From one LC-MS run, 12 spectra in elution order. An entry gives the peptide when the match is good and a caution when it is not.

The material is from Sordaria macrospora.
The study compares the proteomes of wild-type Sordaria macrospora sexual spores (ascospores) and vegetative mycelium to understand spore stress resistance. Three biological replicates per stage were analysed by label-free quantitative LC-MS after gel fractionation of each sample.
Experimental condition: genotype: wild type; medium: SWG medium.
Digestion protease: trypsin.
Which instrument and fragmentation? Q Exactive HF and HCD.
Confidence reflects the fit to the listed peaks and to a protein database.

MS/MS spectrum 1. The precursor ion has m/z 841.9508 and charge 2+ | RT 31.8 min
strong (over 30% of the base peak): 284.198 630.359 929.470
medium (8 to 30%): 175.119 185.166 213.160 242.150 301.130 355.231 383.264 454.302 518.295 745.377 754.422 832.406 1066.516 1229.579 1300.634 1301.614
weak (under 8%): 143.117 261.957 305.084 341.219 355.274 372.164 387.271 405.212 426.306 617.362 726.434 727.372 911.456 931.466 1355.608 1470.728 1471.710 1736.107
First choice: VIAVAYHPSN[Deamidated]NELVR (high)
Share of listed intensity explained: 88%
Source protein: 40S ribosomal protein S8 (SMACR_06264, A0A8S8ZEW7)
Neutral mass: 1681.887 Da
Peak labels: 175.119 is y1, 185.166 is a2, 213.160 is b2, 242.150 is int(AVA), 284.198 is b3, 301.130 is int(YH), 355.231 is int(IAVA), 372.164 is int(AYH), 383.264 is b4, 387.271 is y3, 405.212 is int(AVAY), 426.306 is a5, 454.302 is b5, 617.362 is b6, 630.359 is y5, 727.372 is y6-H2O, 745.377 is y6, 754.422 is b7, 832.406 is y7, 911.456 is y8-H2O, 929.470 is y8, 1066.516 is y9, 1229.579 is y10, 1300.634 is y11, 1470.728 is y13

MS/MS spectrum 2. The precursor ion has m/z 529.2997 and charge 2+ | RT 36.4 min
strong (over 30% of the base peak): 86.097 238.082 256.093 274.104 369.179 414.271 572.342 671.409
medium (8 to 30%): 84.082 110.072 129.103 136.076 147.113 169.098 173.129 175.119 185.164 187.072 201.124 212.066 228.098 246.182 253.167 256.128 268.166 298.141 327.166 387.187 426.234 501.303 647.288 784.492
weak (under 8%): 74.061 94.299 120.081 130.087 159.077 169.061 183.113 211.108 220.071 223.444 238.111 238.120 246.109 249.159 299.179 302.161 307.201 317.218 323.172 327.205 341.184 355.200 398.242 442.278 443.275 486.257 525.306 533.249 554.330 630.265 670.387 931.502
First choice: [Formyl]-GTSLVASPAVK (high)
Share of listed intensity explained: 76%
Source protein: Small ribosomal subunit protein uS5 (SMACR_07419, A0A8S8ZMB3)
Neutral mass: 1056.585 Da
Peak labels: 74.061 is imm. T, 84.082 is imm. K-NH3, 86.097 is imm. L/I, 129.103 is y1-H2O, 130.087 is y1-NH3, 147.113 is y1, 159.077 is a2, 169.061 is b2-H2O, 169.098 is int(PA), 173.129 is int(SL-CO), 183.113 is int(SL-H2O), 187.072 is b2, 201.124 is int(SL), 238.120 is int(ASP-H2O), 246.109 is a3, 246.182 is y2, 256.093 is b3-H2O, 256.128 is int(ASP), 268.166 is int(PAV), 274.104 is b3, 317.218 is y3, 327.166 is int(ASPA), 327.205 is y7-H2O++, 355.200 is int(VASP), 369.179 is b4-H2O, 387.187 is b4, 414.271 is y4, 486.257 is b5, 501.303 is y5, 554.330 is y6-H2O, 572.342 is y6, 671.409 is y7, 784.492 is y8

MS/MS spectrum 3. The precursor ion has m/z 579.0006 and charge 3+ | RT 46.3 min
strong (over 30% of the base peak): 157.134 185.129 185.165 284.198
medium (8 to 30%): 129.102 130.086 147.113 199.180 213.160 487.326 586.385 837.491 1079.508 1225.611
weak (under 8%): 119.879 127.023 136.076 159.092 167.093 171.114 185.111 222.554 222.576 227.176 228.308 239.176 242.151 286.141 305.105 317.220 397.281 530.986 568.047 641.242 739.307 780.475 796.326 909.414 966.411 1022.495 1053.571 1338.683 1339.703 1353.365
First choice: AIVIIGDSEGH[Carbamidomethyl]VGLGIK (moderate)
Neutral mass: 1733.980 Da
Peak labels: 129.102 is y1-H2O, 130.086 is y1-NH3, 147.113 is y1, 157.134 is a2, 171.114 is int(IG), 185.129 is b2, 185.165 is int(IV-CO), 199.180 is int(II-CO), 213.160 is int(IV), 227.176 is int(II), 284.198 is b3, 286.141 is int(IGD), 317.220 is y3, 397.281 is b4, 487.326 is y5, 586.385 is y6, 780.475 is y7, 837.491 is y8, 1053.571 is y10, 1225.611 is y12

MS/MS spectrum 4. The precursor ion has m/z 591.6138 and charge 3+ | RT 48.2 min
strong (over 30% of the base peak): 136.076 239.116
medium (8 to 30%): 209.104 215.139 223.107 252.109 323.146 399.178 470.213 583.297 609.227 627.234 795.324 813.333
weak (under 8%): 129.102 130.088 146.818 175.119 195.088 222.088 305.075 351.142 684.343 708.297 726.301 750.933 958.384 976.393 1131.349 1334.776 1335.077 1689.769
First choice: THN[Deamidated]GESVSYLFNHAPV (high)
Share of listed intensity explained: 68%
Source protein: ribose-phosphate diphosphokinase (SMACR_00772, A0A8S8ZZX8)
Neutral mass: 1771.820 Da
Peak labels: 136.076 is imm. Y, 209.104 is int(HA), 215.139 is y2, 252.109 is int(NH), 323.146 is int(NHA), 399.178 is int(FNH), 470.213 is int(FNHA), 609.227 is b6-H2O, 627.234 is b6, 684.343 is y6, 708.297 is b7-H2O, 726.301 is b7, 795.324 is b8-H2O, 813.333 is b8, 958.384 is b9-H2O, 976.393 is b9

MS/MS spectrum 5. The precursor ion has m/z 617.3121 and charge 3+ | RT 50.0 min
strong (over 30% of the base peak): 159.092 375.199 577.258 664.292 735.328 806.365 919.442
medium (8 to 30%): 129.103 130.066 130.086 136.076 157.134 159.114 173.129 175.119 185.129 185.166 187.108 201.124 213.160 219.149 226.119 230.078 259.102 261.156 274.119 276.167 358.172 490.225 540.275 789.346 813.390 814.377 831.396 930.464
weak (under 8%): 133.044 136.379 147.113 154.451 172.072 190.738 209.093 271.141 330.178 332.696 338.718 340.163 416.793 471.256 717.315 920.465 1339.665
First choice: VSWSLSGNVLAASSDNNK with an M+1 precursor (very high)
Share of listed intensity explained: 80%
Source protein: Protein transport protein SEC13 (SMACR_00646, A0A8S8ZSZ9)
Neutral mass: 1848.914 Da (M+1 peak)
Peak labels: 129.103 is y1-H2O, 130.086 is y1-NH3, 147.113 is y1, 157.134 is int(LA-CO), 159.092 is imm. W, 159.114 is a2, 172.072 is int(GN), 173.129 is int(SL-CO), 185.129 is int(LA), 185.166 is int(VL-CO), 187.108 is b2, 201.124 is int(SL), 213.160 is int(VL), 230.078 is int(DN), 259.102 is int(SGN), 261.156 is y2, 271.141 is int(GNV), 274.119 is int(SW), 358.172 is y3-NH3, 375.199 is y3, 490.225 is y4, 577.258 is y5, 664.292 is y6, 717.315 is y7-H2O, 735.328 is y7, 789.346 is y8-NH3, 806.365 is y8, 813.390 is b8-H2O, 814.377 is b8-NH3, 831.396 is b8, 919.442 is y9, 930.464 is b9

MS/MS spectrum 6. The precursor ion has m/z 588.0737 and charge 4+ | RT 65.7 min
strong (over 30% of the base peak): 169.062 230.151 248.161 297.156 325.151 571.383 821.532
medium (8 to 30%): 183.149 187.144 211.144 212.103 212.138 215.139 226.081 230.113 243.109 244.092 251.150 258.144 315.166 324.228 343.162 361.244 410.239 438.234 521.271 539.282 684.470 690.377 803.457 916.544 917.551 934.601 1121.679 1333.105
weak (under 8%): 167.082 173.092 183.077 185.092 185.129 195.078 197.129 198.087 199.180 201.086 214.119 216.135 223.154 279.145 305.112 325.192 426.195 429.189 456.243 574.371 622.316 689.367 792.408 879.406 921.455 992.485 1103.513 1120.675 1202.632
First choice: EGGVITTQAENQWLHLPLITK with an M+1 precursor (high)
Share of listed intensity explained: 64%
Source protein: PABS domain-containing protein (SMACR_06606, A0A8S8ZQ55)
Neutral mass: 2348.266 Da (M+1 peak)
Peak labels: 169.062 is b2-H2O, 173.092 is int(AE-CO), 183.077 is int(AE-H2O), 183.149 is int(LP-CO), 187.144 is int(IT-CO), 197.129 is int(IT-H2O), 201.086 is int(AE), 211.144 is int(LP), 212.103 is int(TQ-H2O), 214.119 is int(GGV), 215.139 is int(IT), 223.154 is int(LH-CO), 226.081 is b3-H2O, 230.113 is int(TQ), 230.151 is y2-H2O, 243.109 is int(NQ), 244.092 is b3, 248.161 is y2, 251.150 is int(LH), 315.166 is a4, 324.228 is int(LPL), 325.151 is b4-H2O, 343.162 is b4, 361.244 is y3, 429.189 is int(NQW), 438.234 is b5-H2O, 456.243 is b5, 539.282 is b6-H2O, 571.383 is y5, 684.470 is y6, 821.532 is y7, 934.601 is y8, 1120.675 is y9, 1121.679 is y9 iso1

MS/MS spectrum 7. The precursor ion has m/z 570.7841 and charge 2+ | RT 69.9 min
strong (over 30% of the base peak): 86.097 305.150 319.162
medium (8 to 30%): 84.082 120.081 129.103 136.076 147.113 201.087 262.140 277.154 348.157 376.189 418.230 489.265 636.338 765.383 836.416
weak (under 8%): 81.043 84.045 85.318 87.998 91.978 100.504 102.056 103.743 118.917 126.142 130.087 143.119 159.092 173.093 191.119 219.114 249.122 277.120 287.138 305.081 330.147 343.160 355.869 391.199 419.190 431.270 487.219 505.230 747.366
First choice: [Formyl]-YLAEFAVGDK (high)
Share of listed intensity explained: 95%
Source protein: 14-3-3 domain-containing protein (SMACR_00625, A0A8S8ZRF9)
Neutral mass: 1139.554 Da
Peak labels: 84.045 is imm. E-H2O, 84.082 is imm. K-NH3, 86.097 is imm. L/I, 102.056 is imm. E, 120.081 is imm. F, 129.103 is y1-H2O, 130.087 is y1-NH3, 136.076 is imm. Y, 147.113 is y1, 173.093 is int(AE-CO), 191.119 is int(FA-CO), 201.087 is int(AE), 219.114 is int(FA), 249.122 is int(EF-CO), 262.140 is y2, 277.120 is int(EF), 277.154 is a2, 287.138 is b2-H2O, 305.150 is b2, 319.162 is y3, 330.147 is int(AEF-H2O), 343.160 is int(AVGD), 348.157 is int(AEF), 376.189 is b3, 418.230 is y4, 419.190 is int(AEFA), 487.219 is b4-H2O, 489.265 is y5, 505.230 is b4, 636.338 is y6, 747.366 is y7-H2O, 765.383 is y7, 836.416 is y8

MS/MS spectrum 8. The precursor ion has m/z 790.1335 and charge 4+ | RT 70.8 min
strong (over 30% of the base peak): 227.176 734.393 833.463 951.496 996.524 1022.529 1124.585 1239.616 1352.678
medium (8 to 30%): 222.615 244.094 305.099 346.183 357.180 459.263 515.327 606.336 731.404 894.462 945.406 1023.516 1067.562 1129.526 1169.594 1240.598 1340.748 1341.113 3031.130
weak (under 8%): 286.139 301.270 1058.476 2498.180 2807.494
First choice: SREPEC[Carbamidomethyl]VSLAWSADGQTLFAGYTDNIIR with an M+1 precursor (high)
Share of listed intensity explained: 26%
Source protein: Guanine nucleotide-binding protein subunit beta-like protein (SMACR_07639, A0A8S9A073)
Neutral mass: 3156.505 Da (M+1 peak)
Peak labels: 244.094 is int(ADG), 515.327 is y4, 731.404 is y6, 894.462 is y7, 945.406 is b8, 951.496 is y8, 1022.529 is y9, 1058.476 is b9, 1129.526 is b10, 1169.594 is y10

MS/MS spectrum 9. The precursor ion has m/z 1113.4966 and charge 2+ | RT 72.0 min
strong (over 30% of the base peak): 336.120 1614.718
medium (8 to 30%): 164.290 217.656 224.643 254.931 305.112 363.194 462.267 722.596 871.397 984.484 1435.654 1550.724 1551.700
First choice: DGYYIN[Deamidated]GQC[Carbamidomethyl]GIIM[Oxidation]FDVTSR (high)
Share of listed intensity explained: 66%
Neutral mass: 2224.979 Da
Peak labels: 336.120 is b3, 363.194 is y3, 462.267 is y4, 871.397 is y7, 984.484 is y8, 1550.724 is y14-CH4SO, 1614.718 is y14

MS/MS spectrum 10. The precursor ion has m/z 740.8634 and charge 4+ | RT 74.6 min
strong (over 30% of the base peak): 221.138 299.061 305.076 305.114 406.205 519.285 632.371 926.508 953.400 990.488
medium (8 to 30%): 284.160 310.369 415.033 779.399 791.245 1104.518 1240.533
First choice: GTLEGHN[Deamidated]GWVTSLATSLENPNM[Oxidation]LLSGSR with an M+2 precursor (low)
Neutral mass: 2959.424 Da (M+2 peak)
Peak labels: 406.205 is y4, 519.285 is y5, 632.371 is y6, 779.399 is y7, 953.400 is b9, 990.488 is y9, 1104.518 is y10, 1240.533 is b12

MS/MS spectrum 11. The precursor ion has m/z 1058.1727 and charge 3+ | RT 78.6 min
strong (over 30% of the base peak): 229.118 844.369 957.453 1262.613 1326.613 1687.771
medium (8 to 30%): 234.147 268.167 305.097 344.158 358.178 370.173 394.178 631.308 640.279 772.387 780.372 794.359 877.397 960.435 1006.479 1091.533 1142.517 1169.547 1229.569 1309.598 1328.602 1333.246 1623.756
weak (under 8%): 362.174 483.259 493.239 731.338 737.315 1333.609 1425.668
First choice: EVFPVAEYAYTTIPTYPSGQIGFM[Oxidation]VC[Carbamidomethyl]SK with an M+1 precursor (very high)
Share of listed intensity explained: 73%
Source protein: PABS domain-containing protein (SMACR_06606, A0A8S8ZQ55)
Neutral mass: 3171.496 Da (M+1 peak)
Peak labels: 229.118 is b2, 234.147 is y2, 268.167 is int(PVA), 358.178 is b3-H2O, 370.173 is int(PSGQ), 394.178 is y3, 483.259 is int(PSGQI), 493.239 is y4, 631.308 is int(PVAEYA), 640.279 is y5, 772.387 is b7, 780.372 is y7-CH4SO, 844.369 is y7, 957.453 is y8, 1006.479 is b9, 1142.517 is y10, 1169.547 is b10, 1229.569 is y11, 1262.613 is y12-CH4SO, 1309.598 is y12-NH3, 1326.613 is y12, 1687.771 is y15

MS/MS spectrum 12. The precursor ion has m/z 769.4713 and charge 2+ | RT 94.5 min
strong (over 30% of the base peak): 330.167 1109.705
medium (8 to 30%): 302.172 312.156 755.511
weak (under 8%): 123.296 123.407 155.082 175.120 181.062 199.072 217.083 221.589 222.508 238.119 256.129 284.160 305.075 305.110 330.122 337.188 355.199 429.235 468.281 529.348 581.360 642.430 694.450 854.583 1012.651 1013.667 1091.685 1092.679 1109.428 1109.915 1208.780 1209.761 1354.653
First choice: [Formyl]-STLVPGTVLILLAGR (moderate); alternatively S[Formyl]TLVPGTVLILLAGR (very low)
Positional isomers that this scan does not fully resolve.
Source protein: 60S ribosomal protein L6 (SMACR_04364, A0A8S9A6G8)
Neutral mass: 1536.928 Da
Peak labels (best match): 155.082 is int(PG), 175.120 is y1, 199.072 is b2-H2O, 217.083 is b2, 238.119 is int(PGT-H2O), 256.129 is int(PGT), 302.172 is a3, 312.156 is b3-H2O, 330.167 is b3, 355.199 is int(VPGT), 429.235 is b4, 468.281 is int(PGTVL), 529.348 is y5, 642.430 is y6, 755.511 is y7, 854.583 is y8, 1012.651 is y10, 1091.685 is y11-H2O, 1092.679 is y11-NH3, 1109.705 is y11, 1208.780 is y12